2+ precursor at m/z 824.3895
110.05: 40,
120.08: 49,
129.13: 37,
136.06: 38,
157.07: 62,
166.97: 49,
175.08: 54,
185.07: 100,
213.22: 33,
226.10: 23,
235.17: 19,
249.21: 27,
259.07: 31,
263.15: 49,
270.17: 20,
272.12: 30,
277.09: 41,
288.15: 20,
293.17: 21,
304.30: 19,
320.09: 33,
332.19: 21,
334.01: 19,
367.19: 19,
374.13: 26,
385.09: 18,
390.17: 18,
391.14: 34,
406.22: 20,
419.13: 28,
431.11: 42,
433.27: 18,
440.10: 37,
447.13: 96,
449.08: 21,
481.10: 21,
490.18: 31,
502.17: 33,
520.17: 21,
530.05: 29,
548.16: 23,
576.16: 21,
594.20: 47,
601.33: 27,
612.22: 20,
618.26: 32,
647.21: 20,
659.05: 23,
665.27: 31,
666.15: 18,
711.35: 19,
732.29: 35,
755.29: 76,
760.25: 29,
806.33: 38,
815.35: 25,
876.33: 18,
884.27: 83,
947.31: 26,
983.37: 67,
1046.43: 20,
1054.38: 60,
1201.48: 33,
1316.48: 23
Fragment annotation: 175.08 is y1 +R | 490.18 is y4 +SVE | 618.26 is y5 +Q | 755.29 is y6 +H | 884.27 is y7 +E | 983.37 is y8 +V | 1054.38 is y9 +A | 1201.48 is y10 +F | 601.33 is y10++ | 1316.48 is y11 +D | 659.05 is y11++ | 732.29 is y12++ +F | 185.07 is b2 +(+42.01)-AA | 332.19 is b3 +F | 447.13 is b4 +D | 594.20 is b5 +F | 665.27 is b6 +A | 385.09 is y3-H2O | 166.97 is b2-H2O | 576.16 is b5-H2O | 647.21 is b6-H2O | 157.07 is a2 | 419.13 is a4 | 815.35 is precursor-H2O++ | 110.05 is imm(H) | 120.08 is imm(F) | 666.15 is b6 isotope
Match: (+42.01)-AAFDFAVEHQSVER, probability 80%

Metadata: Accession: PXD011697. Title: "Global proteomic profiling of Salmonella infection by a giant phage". Taxonomy: Salmonella phage SPN3US. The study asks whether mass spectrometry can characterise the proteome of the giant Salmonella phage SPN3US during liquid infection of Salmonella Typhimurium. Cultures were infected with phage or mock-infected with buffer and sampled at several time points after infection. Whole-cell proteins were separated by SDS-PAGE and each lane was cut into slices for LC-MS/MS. Conditions of this sample: material: cells; medium: M9CA medium with glucose. The proteins underwent trypsin digestion. Mass spectrometer used: Orbitrap Fusion Lumos. MS2 resolution: low (0.5 m/z tolerance).